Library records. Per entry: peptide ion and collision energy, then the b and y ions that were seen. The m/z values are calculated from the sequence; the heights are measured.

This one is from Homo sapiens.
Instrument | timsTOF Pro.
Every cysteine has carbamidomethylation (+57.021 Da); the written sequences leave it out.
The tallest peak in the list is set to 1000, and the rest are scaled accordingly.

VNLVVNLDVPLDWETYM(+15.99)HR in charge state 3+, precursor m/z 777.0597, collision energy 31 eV
845.898 : 1000 = y_13++, 731.843 : 874 = y_11++, 426.271 : 832 = b_4+, 789.356 : 825 = y_12++, 327.203 : 804 = b_3+, 525.340 : 776 = b_5+, 1001.988 : 734 = y_16++, 752.466 : 644 = b_7+, 902.920 : 608 = y_14++, 1115.552 : 602 = y_18++,
1058.530 : 420 = y_17++, 682.309 : 406 = y_10++, 639.382 : 392 = b_6+, 952.454 : 371 = y_15++, 1038.446 : 301 = y_7+, 966.562 : 196 = b_9+

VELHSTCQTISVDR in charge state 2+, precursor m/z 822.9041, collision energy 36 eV
479.261 : 1000 = b_4+, 566.293 : 922 = b_5+, 476.246 : 798 = y_4+, 690.378 : 698 = y_6+, 978.467 : 682 = y_8+, 1166.547 : 628 = y_10+, 1303.606 : 504 = y_11+, 955.430 : 488 = b_8+, 1079.515 : 488 = y_9+, 1256.594 : 426 = b_11+,
818.437 : 380 = y_7+, 667.341 : 357 = b_6+

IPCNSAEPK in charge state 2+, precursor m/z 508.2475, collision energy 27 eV
244.166 : 1000 = y_2+, 805.351 : 662 = y_7+, 531.277 : 484 = y_5+, 643.287 : 354 = b_6+, 902.404 : 266 = y_8+

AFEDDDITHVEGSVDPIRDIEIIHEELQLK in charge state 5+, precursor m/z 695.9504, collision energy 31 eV
448.745 : 1000 = y_7++, 501.340 : 667 = y_4+, 219.113 : 605 = b_2+, 759.425 : 588 = y_6+, 896.484 : 588 = y_7+, 630.382 : 579 = y_5+, 1009.568 : 579 = y_8+, 907.368 : 544 = b_8+, 758.334 : 474 = b_14++, 815.847 : 298 = b_15++

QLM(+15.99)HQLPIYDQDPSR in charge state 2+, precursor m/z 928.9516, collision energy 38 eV
654.303 : 1000 = b_5+, 474.231 : 905 = y_4+, 1203.600 : 878 = y_10+, 880.380 : 852 = y_7+, 602.289 : 608 = y_5+, 526.244 : 527 = b_4+, 767.387 : 297 = b_6+

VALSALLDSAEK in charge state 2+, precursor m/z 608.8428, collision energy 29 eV
442.266 : 1000 = b_5+, 555.350 : 898 = b_6+, 549.251 : 890 = y_5+, 662.336 : 669 = y_6+, 1117.610 : 644 = y_11+, 371.229 : 627 = b_4+, 668.434 : 534 = b_7+, 434.225 : 390 = y_4+